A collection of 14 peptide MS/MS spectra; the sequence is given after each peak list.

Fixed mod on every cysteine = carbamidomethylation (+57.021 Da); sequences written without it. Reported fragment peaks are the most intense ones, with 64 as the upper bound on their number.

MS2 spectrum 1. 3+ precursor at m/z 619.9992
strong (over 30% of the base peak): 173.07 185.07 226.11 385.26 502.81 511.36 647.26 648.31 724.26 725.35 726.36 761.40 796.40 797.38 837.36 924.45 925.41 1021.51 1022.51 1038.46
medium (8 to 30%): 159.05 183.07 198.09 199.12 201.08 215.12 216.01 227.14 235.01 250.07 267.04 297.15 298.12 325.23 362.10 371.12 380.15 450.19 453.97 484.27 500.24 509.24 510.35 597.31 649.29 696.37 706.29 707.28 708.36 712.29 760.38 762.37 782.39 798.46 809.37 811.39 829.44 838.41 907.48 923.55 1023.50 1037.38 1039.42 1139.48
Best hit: HEIEGTGLPQAQLLWR[Label:13C(6)15N(4)] (confidence 99%)
Peak labels:
* 159.05 = immonium W
* 185.07 = y1
* 267.04 = b2
* 362.10 = b3-H2O
* 371.12 = y2
* 380.15 = b3
* 484.27 = y3
* 509.24 = b4
* 511.36 = y8 2+
* 597.31 = y4
* 647.26 = y11 2+
* 706.29 = b7-H2O
* 708.36 = y5-NH3
* 724.26 = b7
* 725.35 = y5
* 726.36 = y5 13C
* 796.40 = y6
* 797.38 = y6 13C
* 837.36 = b8 or b15 2+
* 907.48 = y7-NH3
* 924.45 = y7
* 925.41 = y7 13C
* 1021.51 = y8
* 1022.51 = y8 13C

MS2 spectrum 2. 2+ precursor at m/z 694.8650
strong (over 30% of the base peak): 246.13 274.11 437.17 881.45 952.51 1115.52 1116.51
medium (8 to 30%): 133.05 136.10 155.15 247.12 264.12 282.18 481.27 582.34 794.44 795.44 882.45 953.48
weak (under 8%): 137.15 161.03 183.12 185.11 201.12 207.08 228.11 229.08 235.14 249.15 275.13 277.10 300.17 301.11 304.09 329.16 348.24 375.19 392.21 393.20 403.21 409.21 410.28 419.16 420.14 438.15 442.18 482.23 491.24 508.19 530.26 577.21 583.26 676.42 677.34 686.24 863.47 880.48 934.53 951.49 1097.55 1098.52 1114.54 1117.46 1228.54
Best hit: CLYASVLTAQPR[Label:13C(6)15N(4)] (confidence 99%)
Peak labels:
* 133.05 = a1
* 136.10 = immonium Y
* 185.11 = y1
* 246.13 = a2
* 264.12 = y2-H2O
* 274.11 = b2
* 282.18 = y2
* 348.24 = y6 2+
* 392.21 = y3-H2O
* 409.21 = a3
* 410.28 = y3
* 419.16 = b3-H2O
* 437.17 = b3
* 438.15 = b3 13C
* 481.27 = y4
* 482.23 = y4 13C
* 508.19 = b4
* 577.21 = b5-H2O
* 582.34 = y5
* 583.26 = y5 13C
* 677.34 = y6-H2O
* 794.44 = y7
* 795.44 = y7 13C
* 863.47 = y8-H2O
* 880.48 = a8
* 881.45 = y8
* 882.45 = y8 13C
* 934.53 = y9-H2O
* 951.49 = a9
* 952.51 = y9
* 953.48 = y9 13C
* 1097.55 = y10-H2O
* 1115.52 = y10
* 1116.51 = y10 13C

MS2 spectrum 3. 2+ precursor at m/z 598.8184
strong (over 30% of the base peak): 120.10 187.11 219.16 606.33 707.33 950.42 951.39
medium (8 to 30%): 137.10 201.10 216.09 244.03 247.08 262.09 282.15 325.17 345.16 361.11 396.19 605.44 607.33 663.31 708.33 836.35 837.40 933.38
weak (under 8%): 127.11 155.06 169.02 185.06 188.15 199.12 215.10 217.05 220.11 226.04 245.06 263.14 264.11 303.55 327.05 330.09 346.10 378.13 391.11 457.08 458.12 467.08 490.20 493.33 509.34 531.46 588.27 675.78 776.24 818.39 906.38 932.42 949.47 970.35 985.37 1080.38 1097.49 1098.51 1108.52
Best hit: VFNETPINPR[Label:13C(6)15N(4)] (confidence 99%)
Peak labels:
* 120.10 = immonium F
* 185.06 = y1
* 219.16 = a2
* 247.08 = b2
* 264.11 = y2-H2O
* 282.15 = y2
* 345.16 = y6-H2O 2+
* 361.11 = b3
* 378.13 = y3-H2O
* 396.19 = y3
* 490.20 = b4
* 509.34 = y4
* 588.27 = y5-H2O
* 606.33 = y5
* 607.33 = y5 13C
* 707.33 = y6
* 708.33 = y6 13C
* 818.39 = y7-H2O
* 836.35 = y7
* 837.40 = y7 13C
* 932.42 = y8-H2O
* 933.38 = y8-NH3
* 950.42 = y8
* 951.39 = y8 13C
* 1080.38 = y9-NH3
* 1097.49 = y9
* 1098.51 = y9 13C

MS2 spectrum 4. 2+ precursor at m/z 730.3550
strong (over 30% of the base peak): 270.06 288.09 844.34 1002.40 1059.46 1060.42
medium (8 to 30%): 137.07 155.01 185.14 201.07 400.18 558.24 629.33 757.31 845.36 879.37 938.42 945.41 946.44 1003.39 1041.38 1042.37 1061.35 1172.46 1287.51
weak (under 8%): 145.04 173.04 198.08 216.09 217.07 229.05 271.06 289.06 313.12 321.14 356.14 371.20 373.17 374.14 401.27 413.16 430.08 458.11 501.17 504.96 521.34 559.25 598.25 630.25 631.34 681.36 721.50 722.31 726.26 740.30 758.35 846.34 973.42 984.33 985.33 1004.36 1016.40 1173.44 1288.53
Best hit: ATDLGGTSQAGTSQR[Label:13C(6)15N(4)] (confidence 99%)
Peak labels:
* 145.04 = a2
* 155.01 = b2-H2O
* 173.04 = b2
* 185.14 = y1
* 270.06 = b3-H2O
* 288.09 = b3
* 313.12 = y2
* 373.17 = a4
* 400.18 = y3
* 430.08 = a5
* 458.11 = b5
* 501.17 = y4
* 558.24 = y5
* 559.25 = y5 13C
* 598.25 = b7-H2O
* 629.33 = y6
* 630.25 = y6 13C
* 721.50 = precursor-H2O 2+
* 740.30 = y7-NH3
* 757.31 = y7
* 758.35 = y7 13C
* 844.34 = y8
* 845.36 = y8 13C
* 945.41 = y9
* 946.44 = y9 13C
* 984.33 = y10-H2O
* 1002.40 = y10
* 1003.39 = y10 13C
* 1041.38 = y11-H2O
* 1042.37 = b12-H2O or y11-NH3
* 1059.46 = y11
* 1172.46 = y12
* 1173.44 = y12 13C
* 1287.51 = y13
* 1288.53 = y13 13C

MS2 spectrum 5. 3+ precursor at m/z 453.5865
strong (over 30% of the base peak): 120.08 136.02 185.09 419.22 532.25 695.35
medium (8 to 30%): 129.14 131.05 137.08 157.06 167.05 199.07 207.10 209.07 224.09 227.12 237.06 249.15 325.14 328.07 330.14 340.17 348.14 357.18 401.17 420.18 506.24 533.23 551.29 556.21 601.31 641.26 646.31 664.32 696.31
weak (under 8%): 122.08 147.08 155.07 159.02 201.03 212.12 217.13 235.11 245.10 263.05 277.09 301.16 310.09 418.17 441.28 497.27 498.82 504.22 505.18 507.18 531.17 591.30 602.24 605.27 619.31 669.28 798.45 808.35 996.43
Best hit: SK[Label:13C(6)15N(2)]TPEIYLAYR[Label:13C(6)15N(4)] (confidence 99%)
Peak labels:
* 136.02 = immonium Y
* 167.05 = y1-H2O
* 185.09 = y1
* 207.10 = b2-NH3
* 224.09 = b2
* 325.14 = b3
* 330.14 = y2-H2O
* 348.14 = y2
* 401.17 = y3-H2O
* 419.22 = y3
* 420.18 = y3 13C
* 497.27 = b9-H2O 2+
* 506.24 = b9 2+
* 532.25 = y4
* 533.23 = y4 13C
* 551.29 = b5
* 646.31 = b6-H2O
* 664.32 = b6
* 695.35 = y5
* 696.31 = y5 13C
* 808.35 = y6

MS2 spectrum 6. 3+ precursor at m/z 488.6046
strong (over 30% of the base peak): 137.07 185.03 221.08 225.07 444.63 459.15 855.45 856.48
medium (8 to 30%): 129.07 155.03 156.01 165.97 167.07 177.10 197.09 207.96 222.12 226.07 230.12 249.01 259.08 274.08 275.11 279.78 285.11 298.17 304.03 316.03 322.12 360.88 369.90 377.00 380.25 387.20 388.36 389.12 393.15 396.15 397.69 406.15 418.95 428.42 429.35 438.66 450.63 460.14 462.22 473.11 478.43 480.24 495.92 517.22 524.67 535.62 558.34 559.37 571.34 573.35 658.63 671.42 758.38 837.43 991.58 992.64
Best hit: TFSHK[Label:13C(6)15N(2)]PSLVHHR[Label:13C(6)15N(4)] (confidence 99%)
Peak labels:
* 185.03 = y1
* 221.08 = a2
* 249.01 = b2
* 322.12 = y2
* 397.69 = b7 2+
* 428.42 = y7 2+
* 444.63 = b8-H2O 2+
* 459.15 = y3
* 460.14 = y3 13C
* 473.11 = b4
* 558.34 = y4
* 559.37 = y4 13C
* 671.42 = y5
* 758.38 = y6
* 855.45 = y7
* 856.48 = y7 13C
* 991.58 = y8

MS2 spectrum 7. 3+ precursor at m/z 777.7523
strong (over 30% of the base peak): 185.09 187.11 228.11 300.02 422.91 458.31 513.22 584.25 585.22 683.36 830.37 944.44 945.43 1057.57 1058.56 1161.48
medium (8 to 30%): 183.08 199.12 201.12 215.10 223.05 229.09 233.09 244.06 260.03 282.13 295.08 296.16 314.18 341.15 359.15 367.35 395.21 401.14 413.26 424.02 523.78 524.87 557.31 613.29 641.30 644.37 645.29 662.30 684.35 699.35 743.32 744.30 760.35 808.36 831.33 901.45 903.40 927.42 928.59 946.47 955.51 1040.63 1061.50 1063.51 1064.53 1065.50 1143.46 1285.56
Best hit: QMVFGVVTAIDLLNFVAAQER[Label:13C(6)15N(4)] (confidence 99%)
Peak labels:
* 185.09 = y1
* 260.03 = b2
* 296.16 = y2-H2O
* 314.18 = y2
* 341.15 = b3-H2O
* 359.15 = b3
* 513.22 = y4
* 523.78 = b10 2+
* 584.25 = y5
* 585.22 = y5 13C
* 644.37 = b6-H2O
* 662.30 = b6
* 683.36 = y6
* 684.35 = y6 13C
* 743.32 = b7-H2O
* 744.30 = b7-NH3
* 830.37 = y7
* 831.33 = y7 13C
* 927.42 = y8-NH3
* 944.44 = y8
* 1057.57 = y9
* 1058.56 = y9 13C
* 1161.48 = b11
* 1285.56 = y11

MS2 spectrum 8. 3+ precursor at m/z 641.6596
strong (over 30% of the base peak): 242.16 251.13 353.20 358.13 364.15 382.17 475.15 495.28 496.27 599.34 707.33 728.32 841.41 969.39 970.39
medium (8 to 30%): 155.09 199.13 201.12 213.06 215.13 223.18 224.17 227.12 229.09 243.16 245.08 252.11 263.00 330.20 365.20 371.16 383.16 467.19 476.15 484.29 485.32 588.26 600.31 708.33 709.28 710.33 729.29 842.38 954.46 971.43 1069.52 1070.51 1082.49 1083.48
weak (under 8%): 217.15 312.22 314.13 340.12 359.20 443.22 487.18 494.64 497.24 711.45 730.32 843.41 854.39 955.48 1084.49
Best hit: HLMLPDFDLLEDIESK[Label:13C(6)15N(2)] (confidence 99%)
Peak labels:
* 155.09 = y1
* 223.18 = a2
* 242.16 = y2
* 251.13 = b2
* 353.20 = y3-H2O
* 364.15 = b3-H2O
* 365.20 = b3-H2O 13C
* 371.16 = y3
* 382.17 = b3
* 383.16 = b3 13C
* 467.19 = y4-NH3 or a4
* 484.29 = y4
* 495.28 = b4
* 496.27 = b4 13C
* 599.34 = y5
* 600.31 = y5 13C
* 707.33 = b6
* 708.33 = b6 13C
* 710.33 = y6-H2O
* 711.45 = y6-H2O 13C
* 728.32 = y6
* 729.29 = y6 13C
* 841.41 = y7
* 842.38 = y7 13C
* 854.39 = b7
* 954.46 = y8
* 955.48 = y8 13C
* 969.39 = b8
* 970.39 = b8 13C
* 1069.52 = y9
* 1070.51 = y9 13C
* 1082.49 = b9
* 1083.48 = b9 13C

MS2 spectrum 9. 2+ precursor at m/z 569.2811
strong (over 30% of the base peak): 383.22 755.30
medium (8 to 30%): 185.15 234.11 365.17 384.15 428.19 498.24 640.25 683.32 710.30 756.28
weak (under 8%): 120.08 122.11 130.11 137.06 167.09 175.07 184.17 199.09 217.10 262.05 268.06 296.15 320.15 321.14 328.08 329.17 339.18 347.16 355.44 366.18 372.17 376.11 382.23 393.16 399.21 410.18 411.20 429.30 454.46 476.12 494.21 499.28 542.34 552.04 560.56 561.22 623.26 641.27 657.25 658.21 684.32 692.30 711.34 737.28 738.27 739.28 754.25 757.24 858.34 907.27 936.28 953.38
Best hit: NFR[Label:13C(6)15N(4)]PDDPTR[Label:13C(6)15N(4)] (confidence 99%)
Peak labels:
* 120.08 = immonium F
* 167.09 = y1-H2O
* 185.15 = y1
* 234.11 = a2
* 262.05 = b2
* 268.06 = y2-H2O
* 365.17 = y3-H2O
* 383.22 = y3
* 384.15 = y3 13C
* 410.18 = b3-H2O
* 428.19 = b3
* 429.30 = b3 13C
* 498.24 = y4
* 499.28 = y4 13C
* 623.26 = b5-NH3
* 640.25 = b5
* 641.27 = b5 13C
* 710.30 = y6
* 711.34 = y6 13C
* 737.28 = b6-H2O
* 738.27 = b6-NH3
* 739.28 = b6-NH3 13C
* 755.30 = b6
* 756.28 = b6 13C
* 858.34 = y7-H2O
* 953.38 = b8

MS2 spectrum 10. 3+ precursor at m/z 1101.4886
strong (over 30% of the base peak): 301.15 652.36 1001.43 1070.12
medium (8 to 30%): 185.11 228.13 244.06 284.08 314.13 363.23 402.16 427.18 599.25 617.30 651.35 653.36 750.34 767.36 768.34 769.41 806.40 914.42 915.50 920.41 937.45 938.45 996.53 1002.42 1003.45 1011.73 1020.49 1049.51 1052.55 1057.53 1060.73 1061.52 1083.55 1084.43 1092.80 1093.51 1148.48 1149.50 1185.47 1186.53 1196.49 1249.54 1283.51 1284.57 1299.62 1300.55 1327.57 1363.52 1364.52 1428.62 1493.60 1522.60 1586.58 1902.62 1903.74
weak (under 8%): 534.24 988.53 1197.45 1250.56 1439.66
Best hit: AGVYPEK[Label:13C(6)15N(2)]DQAENEDGAQENTFSM[Oxidation]DPQLER[Label:13C(6)15N(4)] (confidence 99%)
Peak labels:
* 185.11 = y1
* 228.13 = b3
* 314.13 = y2
* 427.18 = y3
* 534.24 = b10 2+
* 599.25 = b6-H2O or b11 2+
* 617.30 = b6
* 652.36 = y5
* 653.36 = y5 13C
* 750.34 = y6-NH3
* 767.36 = y6
* 768.34 = y6 13C
* 806.40 = b15 2+
* 914.42 = y7
* 996.53 = b9
* 1001.43 = y8
* 1002.42 = y8 13C
* 1049.51 = b10-H2O
* 1148.48 = y9
* 1149.50 = y9 13C
* 1196.49 = b11
* 1197.45 = b11 13C
* 1249.54 = y10
* 1250.56 = y10 13C
* 1363.52 = y11
* 1364.52 = y11 13C
* 1439.66 = b13

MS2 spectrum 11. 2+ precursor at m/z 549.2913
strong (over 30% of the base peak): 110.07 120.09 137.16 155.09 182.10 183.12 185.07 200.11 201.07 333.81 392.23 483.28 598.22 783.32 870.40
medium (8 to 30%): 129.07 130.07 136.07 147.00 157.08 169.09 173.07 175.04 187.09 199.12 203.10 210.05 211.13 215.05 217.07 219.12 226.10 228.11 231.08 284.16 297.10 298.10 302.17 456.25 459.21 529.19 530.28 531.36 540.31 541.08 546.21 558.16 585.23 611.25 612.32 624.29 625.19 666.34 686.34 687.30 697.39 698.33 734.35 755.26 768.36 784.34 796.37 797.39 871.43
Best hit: QVSPTEMVAK[Label:13C(6)15N(2)] (confidence 99%)
Peak labels:
* 137.16 = y1-H2O
* 155.09 = y1
* 200.11 = a2
* 210.05 = b2-H2O
* 211.13 = b2-NH3
* 226.10 = y2
* 228.11 = b2
* 297.10 = b3-H2O
* 392.23 = y7 2+
* 456.25 = y4
* 540.31 = precursor-H2O 2+
* 585.23 = y5
* 624.29 = b6-H2O
* 686.34 = y6
* 755.26 = b7-H2O
* 783.32 = y7
* 784.34 = y7 13C
* 870.40 = y8
* 871.43 = y8 13C

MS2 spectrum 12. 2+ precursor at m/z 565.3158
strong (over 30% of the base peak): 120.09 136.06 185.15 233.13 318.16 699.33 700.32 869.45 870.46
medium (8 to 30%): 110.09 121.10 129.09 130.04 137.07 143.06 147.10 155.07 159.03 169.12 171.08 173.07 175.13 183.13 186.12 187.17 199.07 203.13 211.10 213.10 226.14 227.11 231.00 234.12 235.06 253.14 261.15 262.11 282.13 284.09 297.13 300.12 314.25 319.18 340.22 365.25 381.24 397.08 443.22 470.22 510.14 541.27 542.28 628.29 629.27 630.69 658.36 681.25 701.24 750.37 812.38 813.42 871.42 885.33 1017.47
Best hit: LFGLASAAVDR[Label:13C(6)15N(4)] (confidence 99%)
Peak labels:
* 120.09 = immonium F
* 185.15 = y1
* 233.13 = a2
* 261.15 = b2
* 282.13 = y2-H2O
* 300.12 = y2 or b3-H2O
* 318.16 = b3
* 381.24 = y3-H2O
* 470.22 = y4
* 541.27 = y5
* 628.29 = y6
* 699.33 = y7
* 812.38 = y8 or b9-H2O
* 869.45 = y9

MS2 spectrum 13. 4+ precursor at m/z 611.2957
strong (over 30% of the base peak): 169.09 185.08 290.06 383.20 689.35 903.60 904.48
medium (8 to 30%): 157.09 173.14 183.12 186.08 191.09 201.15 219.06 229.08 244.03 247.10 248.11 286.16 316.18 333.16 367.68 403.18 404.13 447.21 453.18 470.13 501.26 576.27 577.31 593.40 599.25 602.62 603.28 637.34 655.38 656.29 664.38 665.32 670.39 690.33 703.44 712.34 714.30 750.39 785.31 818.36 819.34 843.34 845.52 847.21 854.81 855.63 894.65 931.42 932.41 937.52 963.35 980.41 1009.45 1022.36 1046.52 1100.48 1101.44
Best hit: PAFGQK[Label:13C(6)15N(2)]PPLSTENSHEDESPMK[Label:13C(6)15N(2)] (confidence 99%)
Peak labels:
* 169.09 = b2
* 286.16 = y2
* 316.18 = b3
* 367.68 = b7 2+
* 383.20 = y3
* 453.18 = y4-NH3
* 470.13 = y4
* 501.26 = b5
* 599.25 = y5
* 637.34 = b6
* 714.30 = y6
* 843.34 = y7
* 854.81 = y15 2+
* 903.60 = y16 2+
* 980.41 = y8

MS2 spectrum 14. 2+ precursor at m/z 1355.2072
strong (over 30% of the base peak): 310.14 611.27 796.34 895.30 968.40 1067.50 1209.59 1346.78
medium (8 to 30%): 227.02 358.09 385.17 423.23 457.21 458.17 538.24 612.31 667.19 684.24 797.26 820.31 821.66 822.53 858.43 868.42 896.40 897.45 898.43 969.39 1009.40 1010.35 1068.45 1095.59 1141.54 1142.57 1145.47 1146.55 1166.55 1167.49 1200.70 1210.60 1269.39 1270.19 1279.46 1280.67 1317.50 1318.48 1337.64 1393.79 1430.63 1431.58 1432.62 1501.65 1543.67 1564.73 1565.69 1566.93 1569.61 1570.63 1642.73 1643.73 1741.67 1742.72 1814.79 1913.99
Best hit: TAHLDEEVNK[Label:13C(6)15N(2)]GDILVVATGQPEMVK[Label:13C(6)15N(2)] (confidence 99%)
Peak labels:
* 310.14 = b3
* 385.17 = y3
* 423.23 = b4
* 538.24 = b5
* 611.27 = y5
* 612.31 = y5 13C
* 667.19 = b6
* 796.34 = y7
* 797.26 = y7 13C
* 895.30 = b8
* 896.40 = b8 13C
* 897.45 = y8
* 968.40 = y9
* 969.39 = y9 13C
* 1009.40 = b9
* 1010.35 = b9 13C
* 1067.50 = y10
* 1068.45 = y10 13C
* 1145.47 = b10
* 1146.55 = b10 13C
* 1166.55 = y11
* 1167.49 = y11 13C
* 1200.70 = y22 2+
* 1317.50 = b12
* 1318.48 = b12 13C
* 1430.63 = b13
* 1543.67 = b14
* 1564.73 = y15
* 1565.69 = y15 13C
* 1642.73 = b15
* 1814.79 = y17
* 1913.99 = y18

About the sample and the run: organism=Homo sapiens. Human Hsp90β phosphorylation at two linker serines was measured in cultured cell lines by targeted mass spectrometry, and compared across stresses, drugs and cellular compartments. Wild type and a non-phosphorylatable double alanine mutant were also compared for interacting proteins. The spectra were recorded on Orbitrap Fusion. The fragment scans are low resolution (about ±0.5 m/z).